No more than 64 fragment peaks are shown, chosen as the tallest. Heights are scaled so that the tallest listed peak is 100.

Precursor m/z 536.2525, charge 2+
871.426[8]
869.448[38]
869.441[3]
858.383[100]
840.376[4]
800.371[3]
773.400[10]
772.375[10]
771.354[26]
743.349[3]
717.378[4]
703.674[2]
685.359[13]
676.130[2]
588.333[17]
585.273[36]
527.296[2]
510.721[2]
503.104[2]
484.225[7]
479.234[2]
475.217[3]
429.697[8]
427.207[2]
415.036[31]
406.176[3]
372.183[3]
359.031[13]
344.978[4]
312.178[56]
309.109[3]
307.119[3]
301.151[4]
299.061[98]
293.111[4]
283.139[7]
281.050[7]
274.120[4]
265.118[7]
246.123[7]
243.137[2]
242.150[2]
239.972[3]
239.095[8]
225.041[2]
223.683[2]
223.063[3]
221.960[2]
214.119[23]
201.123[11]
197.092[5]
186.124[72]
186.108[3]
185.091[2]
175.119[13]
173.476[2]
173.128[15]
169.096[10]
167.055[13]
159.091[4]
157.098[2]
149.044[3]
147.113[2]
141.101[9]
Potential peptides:
#1 NVSWSADHR | 0.99
Modified residues: none | Chemical formula: C45H66N16O15 | Precursor error: +1.0 ppm | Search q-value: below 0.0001 | From protein: Lipoamide acyltransferase component of branched-chain alpha-keto acid dehydrogenase complex, mitochondrial (DBT, P11182) | Species: Homo sapiens
Labelled peaks: 159.091: immonium W | 175.119: y1 | 186.124: a2 | 197.092: b2-NH3 | 214.119: b2 | 246.123: internal SW-CO | 274.120: internal SW | 283.139: b3-H2O | 301.151: b3 | 312.178: y2 | 427.207: y3 | 429.697: y7²⁺ | 479.234: y8²⁺ | 585.273: y5 | 771.354: y6 | 840.376: y7-H2O | 858.383: y7

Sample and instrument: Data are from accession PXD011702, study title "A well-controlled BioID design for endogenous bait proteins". The sample under study is from Homo sapiens. Sample conditions: strain: HCT116; material: cells; treatment: doxorubicin and biotin; dose: doxorubicin 1 µM; biotin 50 µM; time: 24 h; medium: McCoy's 5A with dialyzed FBS; extract: streptavidin enrichment of biotinylated proteins. The digesting enzyme was trypsin. Which instrument? Q Exactive. Note that fragments of known charge are reported as if singly charged.